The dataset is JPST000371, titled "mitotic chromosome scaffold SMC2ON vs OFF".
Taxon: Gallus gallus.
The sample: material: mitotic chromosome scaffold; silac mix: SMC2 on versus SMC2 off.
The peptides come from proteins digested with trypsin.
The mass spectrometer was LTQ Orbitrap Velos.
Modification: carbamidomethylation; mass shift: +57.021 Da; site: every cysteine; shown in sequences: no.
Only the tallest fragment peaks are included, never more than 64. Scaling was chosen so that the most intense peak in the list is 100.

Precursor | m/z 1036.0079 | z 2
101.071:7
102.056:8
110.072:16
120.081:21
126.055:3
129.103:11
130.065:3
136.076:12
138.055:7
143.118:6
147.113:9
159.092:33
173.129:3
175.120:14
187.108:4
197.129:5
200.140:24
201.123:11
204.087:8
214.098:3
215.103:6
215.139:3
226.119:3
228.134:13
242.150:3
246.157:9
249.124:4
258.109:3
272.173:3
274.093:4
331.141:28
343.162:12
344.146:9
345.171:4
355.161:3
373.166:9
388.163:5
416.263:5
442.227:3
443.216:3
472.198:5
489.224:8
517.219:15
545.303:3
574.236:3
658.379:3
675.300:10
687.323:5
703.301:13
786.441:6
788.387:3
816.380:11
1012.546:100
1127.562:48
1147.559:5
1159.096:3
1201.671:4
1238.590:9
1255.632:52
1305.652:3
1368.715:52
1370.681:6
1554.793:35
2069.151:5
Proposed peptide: SGWWWLQDPEQLEAVAR
Reliability: secure, 99%
Could also be: none
Modified residues: none; Molecular formula: C96H135N25O27; Theoretical neutral mass: 2069.9959 Da; Matched intensity: 67%; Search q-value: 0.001; Protein's organism: Gallus gallus
Peak identities: 1012.546 = y9+ | 1255.632 = y11+ | 1368.715 = y12+ | 1127.562 = y10+ | 1554.793 = y13+ | 159.092 = imm(W) | 331.141 = b3+ | 517.219 = b4+ | 175.120 = y1+ | 703.301 = b5+ | 816.380 = b6+ | 675.300 = a5+ | 246.157 = y2+ | 373.166 = internal-WW | 1238.590 = y11-NH3+ | 102.056 = imm(E) | 489.224 = a4+ | 101.071 = imm(Q) | 786.441 = y7+ | 416.263 = y4+ | 345.171 = internal-WW-CO | 258.109 = internal-EQ | 355.161 = internal-PEQ | 788.387 = a6+ | 545.303 = y5+ | 442.227 = internal-QLEA | 658.379 = y6+ | 242.150 = internal-LQ